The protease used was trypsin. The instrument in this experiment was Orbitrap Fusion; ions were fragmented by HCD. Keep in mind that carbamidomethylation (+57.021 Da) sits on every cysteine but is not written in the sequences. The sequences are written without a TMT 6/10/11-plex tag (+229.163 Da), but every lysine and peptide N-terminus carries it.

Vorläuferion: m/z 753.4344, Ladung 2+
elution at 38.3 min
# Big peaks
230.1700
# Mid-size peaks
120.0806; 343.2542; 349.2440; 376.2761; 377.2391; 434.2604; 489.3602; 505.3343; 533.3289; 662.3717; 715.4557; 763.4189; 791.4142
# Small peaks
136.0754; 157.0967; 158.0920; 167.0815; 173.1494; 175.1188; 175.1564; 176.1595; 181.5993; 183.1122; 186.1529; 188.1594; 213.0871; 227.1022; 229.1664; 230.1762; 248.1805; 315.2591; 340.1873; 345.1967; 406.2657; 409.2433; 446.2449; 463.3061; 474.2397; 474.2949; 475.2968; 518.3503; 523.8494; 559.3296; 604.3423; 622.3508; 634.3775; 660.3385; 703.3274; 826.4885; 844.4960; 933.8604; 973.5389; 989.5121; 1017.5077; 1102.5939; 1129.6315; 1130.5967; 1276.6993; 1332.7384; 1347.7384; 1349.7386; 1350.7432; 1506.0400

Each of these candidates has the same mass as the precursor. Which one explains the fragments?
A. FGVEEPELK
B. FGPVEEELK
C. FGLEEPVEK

Best fit: A
b and y ions with a match: 13 for A, 7 for B and 5 for C.

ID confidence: confident
Peak identities:
imm. F 120.0806
internal-GV 157.0967
internal-EP 227.1022
cleaved tag 230.1700
internal-PEL 340.1873
a1 349.2440
y1 376.2761
b1 377.2391
a2 406.2657
b2 434.2604
y2 489.3602
a3 505.3343
b3 533.3289
a4 634.3775
b4 662.3717
y4 715.4557
a5 763.4189
b5 791.4142
y5-H2O 826.4885
y5 844.4960
y6 973.5389
a7 989.5121
b7 1017.5077
a8 1102.5939
y8 1129.6315
b8 1130.5967